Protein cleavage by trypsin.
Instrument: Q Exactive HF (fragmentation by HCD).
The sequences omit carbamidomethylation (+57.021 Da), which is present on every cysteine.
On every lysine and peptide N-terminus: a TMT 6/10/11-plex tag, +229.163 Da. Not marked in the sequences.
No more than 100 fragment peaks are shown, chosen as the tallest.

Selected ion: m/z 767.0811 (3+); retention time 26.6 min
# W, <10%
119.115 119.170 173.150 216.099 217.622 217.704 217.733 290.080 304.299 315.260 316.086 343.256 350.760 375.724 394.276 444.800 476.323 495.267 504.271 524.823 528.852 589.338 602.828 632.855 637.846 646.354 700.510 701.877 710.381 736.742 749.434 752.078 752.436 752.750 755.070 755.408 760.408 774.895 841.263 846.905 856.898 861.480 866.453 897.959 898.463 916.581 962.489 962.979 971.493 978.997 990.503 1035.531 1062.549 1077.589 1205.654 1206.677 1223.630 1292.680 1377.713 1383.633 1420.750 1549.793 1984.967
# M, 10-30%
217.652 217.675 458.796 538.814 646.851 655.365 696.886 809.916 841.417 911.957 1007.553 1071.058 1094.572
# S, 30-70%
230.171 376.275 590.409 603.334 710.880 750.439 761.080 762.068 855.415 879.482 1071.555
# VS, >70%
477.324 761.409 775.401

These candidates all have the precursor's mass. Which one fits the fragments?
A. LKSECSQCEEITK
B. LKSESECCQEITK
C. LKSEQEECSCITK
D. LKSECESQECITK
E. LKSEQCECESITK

Option D.

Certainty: very high, 99%
Peak labels: 216.099 is int. SQ, 230.171 is cleaved tag, 290.080 is int. EC, 315.260 is a1, 343.256 is b1, 350.760 is b2^2, 375.724 is y4^2, 376.275 is y1, 394.276 is b3^2, 458.796 is b4^2, 477.324 is y2, 495.267 is y6-H2O^2, 504.271 is y6^2, 538.814 is b5^2, 590.409 is y3, 603.334 is b6^2, 637.846 is b7-H2O^2, 646.851 is b7^2, 700.510 is b2, 701.877 is b8-H2O^2, 710.880 is b8^2, 750.439 is y4, 761.080 is p-H2O^3, 761.409 is p-NH3^3, 775.401 is b9^2, 846.905 is b10-NH3^2, 855.415 is b10^2, 861.480 is y5-H2O, 879.482 is y5, 911.957 is b11^2, 916.581 is b4, 962.489 is b12^2, 978.997 is y12^2, 990.503 is y6-NH3, 1094.572 is y7, 1205.654 is b6, 1223.630 is y8, 1292.680 is b7, 1383.633 is y9, 1420.750 is b8, 1549.793 is b9